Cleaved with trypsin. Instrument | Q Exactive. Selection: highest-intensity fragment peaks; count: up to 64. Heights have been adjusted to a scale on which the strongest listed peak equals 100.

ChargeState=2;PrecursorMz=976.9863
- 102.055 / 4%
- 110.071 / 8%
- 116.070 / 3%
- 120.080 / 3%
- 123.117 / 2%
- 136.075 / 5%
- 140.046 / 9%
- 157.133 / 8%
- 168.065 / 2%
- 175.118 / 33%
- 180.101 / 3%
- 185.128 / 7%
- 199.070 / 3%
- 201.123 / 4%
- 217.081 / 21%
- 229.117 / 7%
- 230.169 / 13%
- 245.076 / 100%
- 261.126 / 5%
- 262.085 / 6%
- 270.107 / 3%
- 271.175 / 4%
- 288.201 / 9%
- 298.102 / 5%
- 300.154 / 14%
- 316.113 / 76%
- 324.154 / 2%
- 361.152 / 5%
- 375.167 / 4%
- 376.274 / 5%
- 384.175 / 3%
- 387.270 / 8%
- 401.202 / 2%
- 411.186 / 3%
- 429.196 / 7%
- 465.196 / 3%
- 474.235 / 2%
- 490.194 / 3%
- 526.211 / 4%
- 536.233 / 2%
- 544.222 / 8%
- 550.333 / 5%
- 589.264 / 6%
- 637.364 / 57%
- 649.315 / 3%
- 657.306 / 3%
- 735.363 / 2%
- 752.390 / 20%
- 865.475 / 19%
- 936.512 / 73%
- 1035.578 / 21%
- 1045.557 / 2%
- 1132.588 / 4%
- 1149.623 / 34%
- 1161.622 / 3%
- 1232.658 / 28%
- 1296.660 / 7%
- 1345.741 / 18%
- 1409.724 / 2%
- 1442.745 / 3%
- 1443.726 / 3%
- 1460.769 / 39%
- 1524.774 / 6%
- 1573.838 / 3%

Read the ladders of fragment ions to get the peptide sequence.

Since the precursor at m/z 976.9863 has charge 2+, its neutral mass is 1951.958 Da.

We read the y series from the C-terminus, starting from water plus a proton (19.018):
y1 175.118: +156.100 = R
y2 288.201: +113.083 = L/I
y3 387.270: +99.069 = V
y4 550.333: +163.063 = Y
y5 637.364: +87.031 = S
y6 752.390: +115.026 = D
y7 865.475: +113.085 = L/I
y8 936.512: +71.037 = A
y9 1035.578: +99.066 = V
y10 1149.623: +114.045 = N
y11 1296.660: +147.037 = M(+15.99)
y13 1524.774: +228.114 = possibly D + L/I, or E + V
What is left from the last y ion to MH+: 428.19 = an unassigned stretch

b series, read from the N-terminus, starting from a proton (1.007):
b2 245.076: +244.069 = possibly D + E, or M(+15.99) + P
b3 316.113: +71.037 = A
b4 429.196: +113.083 = L/I
b5 544.222: +115.026 = D
b6 657.306: +113.084 = L/I

These steps get as far as (244.069 Da)ALDLM(+15.99)NVALDSYVLR, leaving the gaps open. L stands for leucine or isoleucine, which have the same mass.

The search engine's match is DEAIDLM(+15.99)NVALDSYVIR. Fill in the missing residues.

244.069 = DE (calculated 244.070)
Its calculated mass is 1951.956 Da, and the precursor gives 1951.958.

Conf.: 99%
Matched peaks: 245.08 b2, 316.11 b3, 936.51 y8, 637.36 y5, 1460.77 y13-CH4SO, 1149.62 y10, 175.12 y1, 1232.66 y11-CH4SO, 1035.58 y9, 217.08 a2, 752.39 y6, 865.48 y7, 1345.74 y12-CH4SO, 300.15 int AID, 288.20 y2, 157.13 int AI-CO, 387.27 y3, 544.22 b5, 229.12 int ID, 429.20 b4, 1296.66 y11, 185.13 int AI, 1524.77 y13, 262.09 int M(+15.99)N, 136.08 imm. Y, 298.10 b3-H2O, 361.15 int M(+15.99)NV, 550.33 y4, 261.13 int LM(+15.99), 1132.59 y10-NH3, 201.12 int ID-CO, 526.21 b5-H2O, 271.18 y2-NH3, 375.17 int LM(+15.99)N, 102.06 imm. E, 490.19 int DLM(+15.99)N, 657.31 b6, 465.20 int DSYV, 411.19 b4-H2O, 735.36 y6-NH3, 401.20 a4, 474.24 int LM(+15.99)NV